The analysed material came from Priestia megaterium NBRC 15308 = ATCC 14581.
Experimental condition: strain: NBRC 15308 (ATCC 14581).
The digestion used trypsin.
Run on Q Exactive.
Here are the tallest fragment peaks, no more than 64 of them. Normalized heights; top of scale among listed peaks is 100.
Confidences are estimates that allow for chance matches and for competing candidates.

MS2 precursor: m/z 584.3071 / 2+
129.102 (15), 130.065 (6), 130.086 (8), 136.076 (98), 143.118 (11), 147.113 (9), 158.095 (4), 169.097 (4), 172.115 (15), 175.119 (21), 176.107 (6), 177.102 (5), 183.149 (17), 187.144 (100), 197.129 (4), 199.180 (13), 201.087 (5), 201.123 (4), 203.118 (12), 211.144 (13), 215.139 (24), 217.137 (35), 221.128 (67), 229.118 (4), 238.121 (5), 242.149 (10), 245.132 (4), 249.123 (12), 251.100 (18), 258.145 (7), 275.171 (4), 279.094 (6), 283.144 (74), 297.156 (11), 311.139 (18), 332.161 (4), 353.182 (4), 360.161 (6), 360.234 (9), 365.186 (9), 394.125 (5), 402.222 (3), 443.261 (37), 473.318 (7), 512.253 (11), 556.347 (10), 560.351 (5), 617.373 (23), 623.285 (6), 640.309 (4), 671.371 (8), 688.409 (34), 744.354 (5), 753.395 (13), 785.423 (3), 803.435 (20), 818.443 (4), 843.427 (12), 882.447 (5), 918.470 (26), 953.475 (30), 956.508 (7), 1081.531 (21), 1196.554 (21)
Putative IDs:
1. TLAELQFSMK (confidence 0.99)
Formula: C52H86N12O16S | Mass error: -0.8 ppm | Explained intensity: 26% | Bonds covered: 7 of 9 | Observed mass: 1166.600 Da | Stretches of unproven order: T1-L2, S8-M9
Assigned peaks:
129.102 15 y1-H2O
130.065 6 n/a
130.086 8 y1-NH3
136.076 98 n/a
143.118 11 n/a
147.113 9 y1
158.095 4 n/a
169.097 4 n/a
172.115 15 n/a
175.119 21 n/a
176.107 6 n/a
177.102 5 n/a
183.149 17 n/a
187.144 100 a2
197.129 4 b2-H2O
199.180 13 n/a
201.087 5 n/a
201.123 4 n/a
203.118 12 n/a
211.144 13 n/a
215.139 24 b2
217.137 35 n/a
221.128 67 n/a
229.118 4 n/a
238.121 5 n/a
242.149 10 n/a
245.132 4 n/a
249.123 12 n/a
251.100 18 n/a
258.145 7 n/a
275.171 4 n/a
279.094 6 n/a
283.144 74 n/a
297.156 11 n/a
311.139 18 n/a
332.161 4 n/a
353.182 4 n/a
360.161 6 n/a
360.234 9 n/a
365.186 9 y3
394.125 5 n/a
402.222 3 n/a
443.261 37 n/a
473.318 7 n/a
512.253 11 y4
556.347 10 n/a
560.351 5 n/a
617.373 23 n/a
623.285 6 y5-NH3
640.309 4 y5
671.371 8 n/a
688.409 34 n/a
744.354 5 n/a
753.395 13 y6
785.423 3 b7-H2O
803.435 20 b7
818.443 4 n/a
843.427 12 n/a
882.447 5 y7
918.470 26 n/a
953.475 30 y8
956.508 7 n/a
1081.531 21 n/a
1196.554 21 n/a
Looks chimeric with: YFMIDYDDAGSIGKR, charge 3, m/z 584.28; its peaks: y1 175.119, b2 311.139, y3 360.234, y4 473.318, y5 560.351, y6 617.373, y7 688.409, y9 918.470, y10 1081.531, y11 1196.554